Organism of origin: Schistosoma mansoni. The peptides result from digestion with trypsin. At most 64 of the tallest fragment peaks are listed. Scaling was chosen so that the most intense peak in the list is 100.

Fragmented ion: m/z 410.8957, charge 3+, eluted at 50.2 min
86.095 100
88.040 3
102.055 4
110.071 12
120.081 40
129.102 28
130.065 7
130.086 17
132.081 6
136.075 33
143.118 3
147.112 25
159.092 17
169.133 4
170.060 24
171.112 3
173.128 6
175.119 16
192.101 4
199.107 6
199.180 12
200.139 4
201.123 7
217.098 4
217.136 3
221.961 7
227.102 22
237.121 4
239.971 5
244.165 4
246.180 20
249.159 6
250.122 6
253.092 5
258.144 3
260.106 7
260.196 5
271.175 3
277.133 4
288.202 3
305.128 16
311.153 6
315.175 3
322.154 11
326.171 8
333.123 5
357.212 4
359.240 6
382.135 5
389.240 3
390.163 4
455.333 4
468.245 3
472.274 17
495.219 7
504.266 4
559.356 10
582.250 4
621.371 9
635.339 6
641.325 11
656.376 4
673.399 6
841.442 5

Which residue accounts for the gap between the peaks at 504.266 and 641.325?
Gap 137.059: histidine (H), residue mass 137.059.

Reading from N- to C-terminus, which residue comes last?
K (lysine).

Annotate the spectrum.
{"y1 +K": 147.112, "y2 +I": 260.196, "y3 +E": 389.240, "y4 +D": 504.266, "y5 +H": 641.325, "y7 +TV": 841.442, "y1-H2O": 129.102, "y1-NH3": 130.086, "a2": 199.180, "int HDE": 382.135, "int HDEI": 495.219, "L/I immonium": 86.095, "D immonium": 88.040, "E immonium": 102.055, "H immonium": 110.071, "Y immonium": 136.075}

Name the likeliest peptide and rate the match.
IIYTVHDEIK (prob. 99%)

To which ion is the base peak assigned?
m/z 86.095 is L/I immonium: the immonium ion of leucine or isoleucine.